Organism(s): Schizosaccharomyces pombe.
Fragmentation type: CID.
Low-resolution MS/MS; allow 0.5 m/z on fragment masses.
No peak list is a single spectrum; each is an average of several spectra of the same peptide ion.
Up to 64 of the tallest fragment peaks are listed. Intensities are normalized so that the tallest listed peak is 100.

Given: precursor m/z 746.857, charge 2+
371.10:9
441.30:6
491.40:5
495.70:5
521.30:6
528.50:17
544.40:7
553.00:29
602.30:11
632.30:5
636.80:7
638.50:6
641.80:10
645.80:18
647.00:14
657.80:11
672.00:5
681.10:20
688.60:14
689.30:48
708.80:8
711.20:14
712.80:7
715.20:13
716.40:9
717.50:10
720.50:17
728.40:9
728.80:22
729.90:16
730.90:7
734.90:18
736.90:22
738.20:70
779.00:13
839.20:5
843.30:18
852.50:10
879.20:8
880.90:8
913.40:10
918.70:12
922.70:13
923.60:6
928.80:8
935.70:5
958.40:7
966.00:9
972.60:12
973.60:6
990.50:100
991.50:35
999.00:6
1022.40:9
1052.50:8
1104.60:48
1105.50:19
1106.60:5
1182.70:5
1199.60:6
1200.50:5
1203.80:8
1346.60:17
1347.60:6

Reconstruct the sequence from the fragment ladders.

From precursor m/z 746.857 and charge 2+, the neutral mass comes to 1491.699 Da.

Series: y; read from: C-terminus; start: water plus a proton (19.018):
y ion 441.30: +422.28 = residues not identified by this step
y ion 528.50: +87.20 = S
y ion 990.50: +462.00 = residues not identified by this step
y ion 1104.60: +114.10 = N
y ion 1203.80: +99.20 = V
Last y ion to whole peptide (MH+): 288.91 = a mass that would fit C + W

b ladder (N-terminus first), start = proton (1.007):
b ion 715.20: +714.19 = residues not identified by this step
b ion 852.50: +137.30 = H
b ion 1052.50: +200.00 = a mass that would fit A + E, or C + P, or L/I + S, or T + V
b ion 1199.60: +147.10 = F
b ion 1346.60: +147.00 = F
From the final b ion to the whole peptide (MH+ minus water): 128.10 = K/Q

b 715.20 plus y 990.50 differs from the neutral mass plus two protons by 211.99 = a mass that would fit D + P, or L/I + V
b 852.50 plus y 528.50 differs from the neutral mass plus two protons by 112.71 = L/I

Putting the steps together: {288.91}VN{211.99}HLSFF(K/Q). This is not a full sequence. Read L as L or I.

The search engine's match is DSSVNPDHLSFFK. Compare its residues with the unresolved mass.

288.91 = DSS (calculated 289.091)
211.99 = PD (calculated 212.080)
Peptide mass: 1491.699 Da (calculated).

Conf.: 99%
Labelled peaks:
ion	m/z
y(3)+	441.30
y(4)+	528.50
y(8)+	990.50
y(8)++	495.70
y(9)+	1104.60
y(9)++	553.00
y(10)+	1203.80
y(10)++	602.30
y(11)++	645.80
y(12)++	689.30
b(7)+	715.20
b(8)+	852.50
b(10)+	1052.50
b(11)+	1199.60
b(12)+	1346.60
b(4)-H2O+	371.10
b(11)-NH3+	1182.70
precursor-H2O++	738.20
y(8)+ isotope	991.50
y(9)+ isotope	1105.50
b(11)+ isotope	1200.50
b(12)+ isotope	1347.60